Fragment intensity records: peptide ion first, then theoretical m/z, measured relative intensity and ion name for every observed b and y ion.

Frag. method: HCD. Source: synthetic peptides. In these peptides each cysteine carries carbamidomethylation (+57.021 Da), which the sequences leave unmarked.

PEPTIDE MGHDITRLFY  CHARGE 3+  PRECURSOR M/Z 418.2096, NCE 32
182.081 60 <y1>
189.069 3 <b2>
326.128 14 <b3>
329.150 7 <y2>
406.198 100 <b7(2+)>
441.155 26 <b4>
442.234 10 <y3>
462.740 19 <b8(2+)>
532.780 10 <y8(2+)>
554.239 6 <b5>
561.291 9 <y9(2+)>
598.335 19 <y4>
699.382 49 <y5>
811.388 10 <b7>
812.466 22 <y6>
924.472 5 <b8>
927.493 56 <y7>

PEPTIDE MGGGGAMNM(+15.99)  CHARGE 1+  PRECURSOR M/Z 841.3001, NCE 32
166.053 41 <y1>
246.091 25 <b3>
280.096 100 <y2>
303.112 11 <b4>
411.137 49 <y3>
431.171 74 <b6>
562.211 27 <b7>
676.254 10 <b8>

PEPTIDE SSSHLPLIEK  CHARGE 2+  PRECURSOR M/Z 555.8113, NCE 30
147.113 53 <y1>
175.071 9 <b2>
276.155 41 <y2>
361.695 2 <b7(2+)>
389.239 19 <y3>
399.162 49 <b4>
425.263 55 <y7(2+)>
468.779 53 <y8(2+)>
502.324 5 <y4>
512.246 85 <b5>
599.376 100 <y5>
609.299 8 <b6>
712.460 54 <y6>
722.383 45 <b7>
835.467 26 <b8>
849.519 16 <y7>
936.551 16 <y8>
964.510 17 <b9>

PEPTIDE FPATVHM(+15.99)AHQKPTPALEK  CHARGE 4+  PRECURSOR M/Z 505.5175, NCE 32
147.113 30 <y1>
245.128 19 <b2>
276.155 17 <y2>
279.168 20 <y5(2+)>
316.166 5 <b3>
378.219 26 <y7(2+)>
389.239 12 <y3>
400.692 4 <b7(2+)>
417.213 11 <b4>
422.213 7 <b11(3+)>
442.266 4 <y8(2+)>
456.243 7 <y12(3+)>
460.277 7 <y4>
488.247 3 <b13(3+)>
501.929 14 <y13(3+)>
504.740 5 <b9(2+)>
534.952 11 <y14(3+)>
557.329 85 <y5>
568.635 37 <y15(3+)>
574.825 10 <y10(2+)>
592.314 84 <y16(3+)>
610.343 12 <y11(2+)>
624.665 92 <y17(3+)>
624.986 64 <b17(3+)>
632.816 3 <b11(2+)>
683.861 19 <y12(2+)>
752.390 38 <y13(2+)>
755.430 100 <y7>
780.393 4 <b14(2+)>
801.925 13 <y14(2+)>
815.912 3 <b15(2+)>
852.448 22 <y15(2+)>
872.454 4 <b16(2+)>
883.525 11 <y8>
887.967 8 <y16(2+)>
1011.583 4 <y9>

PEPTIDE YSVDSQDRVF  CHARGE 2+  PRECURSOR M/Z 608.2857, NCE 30
166.086 8 <y1>
251.103 44 <b2>
265.155 3 <y2>
421.256 10 <y3>
465.198 7 <b4>
476.212 5 <b8(2+)>
483.238 4 <y8(2+)>
536.283 11 <y4>
664.341 12 <y5>
751.373 59 <y6>
866.400 100 <y7>
951.417 5 <b8>
965.469 58 <y8>
1050.485 3 <b9>
1052.501 45 <y9>

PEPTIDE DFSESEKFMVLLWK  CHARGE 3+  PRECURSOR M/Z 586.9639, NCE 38
147.113 46 <y1>
263.103 23 <b2>
333.192 100 <y2>
446.276 31 <y3>
559.360 31 <y4>
658.429 23 <y5>
748.895 15 <y12(2+)>
789.469 23 <y6>
936.538 31 <y7>
1064.633 8 <y8>

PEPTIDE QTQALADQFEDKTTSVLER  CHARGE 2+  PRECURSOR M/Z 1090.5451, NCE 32
175.119 46 <y1>
230.114 34 <b2>
304.162 15 <y2>
358.172 28 <b3>
417.246 34 <y3>
429.209 63 <b4>
516.314 16 <y4>
542.293 21 <b5>
589.307 6 <y10(2+)>
603.346 25 <y5>
613.330 9 <b6>
662.841 7 <y11(2+)>
704.394 38 <y6>
726.870 25 <y12(2+)>
728.357 13 <b7>
784.384 15 <y13(2+)>
805.441 57 <y7>
819.902 24 <y14(2+)>
876.444 24 <y15(2+)>
911.963 44 <y16(2+)>
933.536 100 <y8>
975.992 15 <y17(2+)>
1026.516 16 <y18(2+)>
1048.563 56 <y9>
1177.606 57 <y10>
1324.674 69 <y11>
1452.733 56 <y12>
1567.760 94 <y13>
1638.797 100 <y14>
1751.881 37 <y15>
1822.918 19 <y16>

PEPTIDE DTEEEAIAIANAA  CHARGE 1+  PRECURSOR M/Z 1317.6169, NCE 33
217.082 7 <b2>
275.135 3 <y3>
346.124 11 <b3>
346.172 3 <y4>
475.167 23 <b4>
604.210 32 <b5>
675.247 100 <b6>
788.331 35 <b7>
859.368 37 <b8>
972.452 4 <b9>
1043.489 1 <b10>
1228.569 2 <b12>

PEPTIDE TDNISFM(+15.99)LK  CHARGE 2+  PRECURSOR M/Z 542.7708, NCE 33
147.113 36 <y1>
217.082 50 <b2>
260.197 20 <y2>
331.125 42 <b3>
407.232 19 <y3>
444.209 4 <b4>
554.301 25 <y4>
641.333 100 <y5>
754.417 24 <y6>
868.460 31 <y7>
983.487 12 <y8>

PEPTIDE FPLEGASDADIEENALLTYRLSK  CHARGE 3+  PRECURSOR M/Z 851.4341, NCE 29
147.113 19 <y1>
234.145 11 <y2>
245.128 45 <b2>
347.229 4 <y3>
358.213 19 <b3>
384.224 4 <y6(2+)>
440.766 6 <y7(2+)>
487.255 26 <b4>
497.308 11 <y8(2+)>
503.330 11 <y4>
532.827 6 <y9(2+)>
589.848 9 <y10(2+)>
615.314 9 <b6>
654.370 9 <y11(2+)>
666.393 32 <y5>
702.346 6 <b7>
718.891 9 <y12(2+)>
767.441 92 <y6>
775.433 15 <y13(2+)>
817.373 17 <b8>
832.946 6 <y14(2+)>
868.465 13 <y15(2+)>
880.525 100 <y7>
888.410 13 <b9>
925.978 11 <y16(2+)>
969.494 23 <y17(2+)>
993.609 62 <y8>
1003.437 83 <b10>
1005.013 11 <y18(2+)>
1033.524 55 <y19(2+)>
1064.646 26 <y9>
1098.045 51 <y20(2+)>
1116.521 26 <b11>
1154.587 40 <y21(2+)>
1160.079 4 <b21(2+)>
1178.689 28 <y10>
1203.113 6 <y22(2+)>
1203.595 11 <b22(2+)>
1245.563 15 <b12>
1307.732 19 <y11>
1374.606 9 <b13>
1436.774 19 <y12>
1549.858 4 <y13>

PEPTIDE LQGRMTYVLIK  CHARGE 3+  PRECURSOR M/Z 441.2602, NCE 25
147.113 14 <y1>
242.150 8 <b2>
260.197 6 <y2>
373.281 4 <y3>
472.349 4 <y4>
475.250 4 <b8(2+)>
540.815 100 <y9(2+)>
604.845 100 <y10(2+)>
635.413 3 <y5>
736.460 2 <y6>
850.424 2 <b7>
949.492 8 <b8>
1062.576 5 <b9>

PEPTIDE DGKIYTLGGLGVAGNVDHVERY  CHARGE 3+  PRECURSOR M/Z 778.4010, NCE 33
173.056 3 <b2>
182.081 5 <y1>
301.151 65 <b3>
338.182 25 <y2>
352.180 15 <y5(2+)>
396.219 45 <b7(2+)>
409.693 8 <y6(2+)>
414.235 100 <b4>
424.729 3 <b8(2+)>
453.240 4 <b9(2+)>
459.227 6 <y7(2+)>
467.225 28 <y3>
509.782 2 <b10(2+)>
516.249 6 <y8(2+)>
538.293 5 <b11(2+)>
544.760 19 <y9(2+)>
566.293 25 <y4>
577.298 22 <b5>
580.278 29 <y10(2+)>
629.812 7 <y11(2+)>
658.323 22 <y12(2+)>
678.346 11 <b6>
703.352 60 <y5>
714.865 6 <y13(2+)>
743.376 9 <y14(2+)>
771.887 24 <y15(2+)>
791.430 6 <b7>
818.379 31 <y6>
828.429 14 <y16(2+)>
848.451 2 <b8>
878.952 12 <y17(2+)>
905.473 11 <b9>
917.448 12 <y7>
960.484 16 <y18(2+)>
1017.026 4 <y19(2+)>
1018.557 3 <b10>
1031.490 9 <y8>
1075.578 9 <b11>
1076.561 6 <b21(2+)>
1088.512 35 <y9>
1159.549 41 <y10>
1174.647 2 <b12>
1258.617 4 <y11>
1315.639 6 <y12>

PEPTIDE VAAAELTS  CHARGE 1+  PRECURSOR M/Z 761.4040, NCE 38
171.113 51 <b2>
207.098 26 <y2>
242.150 100 <b3>
313.187 53 <b4>
320.182 6 <y3>
442.230 56 <b5>
449.224 2 <y4>
555.314 11 <b6>
656.361 6 <b7>

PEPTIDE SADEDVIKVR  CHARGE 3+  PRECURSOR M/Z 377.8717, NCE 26
159.076 25 <b2>
175.119 11 <y1>
258.187 4 <y4(2+)>
274.103 1 <b3>
274.187 13 <y2>
307.721 7 <y5(2+)>
365.235 20 <y6(2+)>
402.282 34 <y3>
429.756 25 <y7(2+)>
487.269 100 <y8(2+)>
515.366 51 <y4>
522.788 33 <y9(2+)>
614.435 20 <y5>
729.462 38 <y6>
858.504 7 <y7>